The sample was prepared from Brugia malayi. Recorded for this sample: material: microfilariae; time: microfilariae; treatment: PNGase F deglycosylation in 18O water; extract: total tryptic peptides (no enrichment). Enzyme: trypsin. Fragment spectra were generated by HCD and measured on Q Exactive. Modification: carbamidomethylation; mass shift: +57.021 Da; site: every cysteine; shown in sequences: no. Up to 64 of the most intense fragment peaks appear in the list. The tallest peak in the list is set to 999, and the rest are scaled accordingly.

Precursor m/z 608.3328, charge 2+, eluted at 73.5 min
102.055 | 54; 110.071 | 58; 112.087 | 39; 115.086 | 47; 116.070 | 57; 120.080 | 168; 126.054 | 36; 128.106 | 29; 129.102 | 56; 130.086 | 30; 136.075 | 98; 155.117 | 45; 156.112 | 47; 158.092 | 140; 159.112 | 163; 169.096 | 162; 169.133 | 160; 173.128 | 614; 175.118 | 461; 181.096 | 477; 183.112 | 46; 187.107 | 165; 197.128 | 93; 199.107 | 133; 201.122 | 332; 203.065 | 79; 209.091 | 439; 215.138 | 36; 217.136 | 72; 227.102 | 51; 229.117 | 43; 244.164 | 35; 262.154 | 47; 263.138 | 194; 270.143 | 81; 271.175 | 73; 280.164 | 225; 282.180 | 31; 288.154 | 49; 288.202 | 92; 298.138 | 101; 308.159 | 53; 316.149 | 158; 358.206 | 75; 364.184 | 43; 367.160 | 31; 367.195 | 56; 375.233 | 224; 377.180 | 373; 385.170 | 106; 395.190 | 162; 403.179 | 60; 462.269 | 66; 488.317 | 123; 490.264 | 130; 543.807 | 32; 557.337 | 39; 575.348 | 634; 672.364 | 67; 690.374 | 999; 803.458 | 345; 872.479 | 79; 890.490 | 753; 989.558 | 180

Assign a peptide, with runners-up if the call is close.
EPVSLDSLSIR [0.99]

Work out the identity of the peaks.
{"175.118": "y1", "288.202": "y2", "375.233": "y3", "488.317": "y4", "575.348": "y5", "690.374": "y6", "803.458": "y7", "890.490": "y8", "989.558": "y9", "543.807": "y10^2", "227.102": "b2", "158.092": "y1-NH3", "271.175": "y2-NH3", "358.206": "y3-NH3", "557.337": "y5-H2O", "672.364": "y6-H2O", "872.479": "y8-H2O", "209.091": "b2-H2O", "308.159": "b3-H2O", "395.190": "b4-H2O", "102.055": "a1", "199.107": "a2", "159.112": "int. VS-CO", "169.096": "int. VS-H2O", "169.133": "int. PV-CO", "173.128": "int. SL-CO", "183.112": "int. SL-H2O", "187.107": "int. VS", "197.128": "int. PV", "201.122": "int. SL", "203.065": "int. DS", "229.117": "int. LD", "270.143": "int. SLS-H2O", "288.154": "int. SLS", "298.138": "int. SLD-H2O", "316.149": "int. SLD", "403.179": "int. SLDS", "112.087": "imm. R-NH3"}